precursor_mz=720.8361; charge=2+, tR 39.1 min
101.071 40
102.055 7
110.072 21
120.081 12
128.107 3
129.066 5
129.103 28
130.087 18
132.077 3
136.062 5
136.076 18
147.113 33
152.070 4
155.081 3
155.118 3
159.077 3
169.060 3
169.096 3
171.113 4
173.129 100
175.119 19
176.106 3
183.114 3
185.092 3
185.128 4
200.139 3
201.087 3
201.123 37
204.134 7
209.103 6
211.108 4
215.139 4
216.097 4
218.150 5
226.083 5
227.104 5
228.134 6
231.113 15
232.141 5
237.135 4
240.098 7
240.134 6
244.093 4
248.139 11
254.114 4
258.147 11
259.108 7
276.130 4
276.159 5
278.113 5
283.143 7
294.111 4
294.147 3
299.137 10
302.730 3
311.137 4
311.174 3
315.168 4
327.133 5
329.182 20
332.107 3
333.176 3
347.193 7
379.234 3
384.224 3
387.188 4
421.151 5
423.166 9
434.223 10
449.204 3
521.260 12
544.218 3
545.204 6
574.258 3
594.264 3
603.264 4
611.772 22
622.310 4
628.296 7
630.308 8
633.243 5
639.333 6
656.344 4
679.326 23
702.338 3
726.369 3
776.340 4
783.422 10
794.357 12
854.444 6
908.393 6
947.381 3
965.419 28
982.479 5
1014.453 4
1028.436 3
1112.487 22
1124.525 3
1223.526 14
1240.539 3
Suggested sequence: TVQFGNDGTSSAEK (99%)
Elemental formula: C59H93N17O25 | Calculated mass: 1439.6529 Da | Precursor error: +3.3 ppm | Matched intensity: 57% | Bonds covered: 12 of 13 | Protein's organism: Caenorhabditis elegans | Observed mass: 1439.658 Da | Residues the ladder does not order: T1-V2
Peak identities: y(1)+ = 147.113; y(2)+ = 276.159; y(3)+ = 347.193; y(4)+ = 434.223; y(5)+ = 521.260; y(6)+ = 622.310; y(7)+ = 679.326; y(8)+ = 794.357; y(9)+ = 908.393; y(10)+ = 965.419; y(11)+ = 1112.487; y(12)+ = 1240.539; b(2)+ = 201.123; b(3)+ = 329.182; y(1)-H2O+ = 129.103; y(1)-NH3+ = 130.087; y(2)-H2O+ = 258.147; y(8)-H2O+ = 776.340; y(12)-NH3+ = 1223.526; y(12)-H2O++ = 611.772; b(2)-H2O+ = 183.114; b(3)-H2O+ = 311.174; a(2)+ = 173.129; internal GT = 159.077; internal VQ-CO = 200.139; internal AE = 201.087; internal VQ = 228.134; imm Q = 101.071; imm E = 102.055; imm F = 120.081

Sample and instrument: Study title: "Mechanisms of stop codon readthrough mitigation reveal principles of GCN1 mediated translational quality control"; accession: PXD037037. The study's record names Caenorhabditis elegans and Homo sapiens. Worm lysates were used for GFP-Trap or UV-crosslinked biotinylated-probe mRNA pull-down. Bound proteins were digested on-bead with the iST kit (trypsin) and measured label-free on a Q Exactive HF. Peptides were generated by digestion with trypsin. Measured on Q Exactive HF (HCD).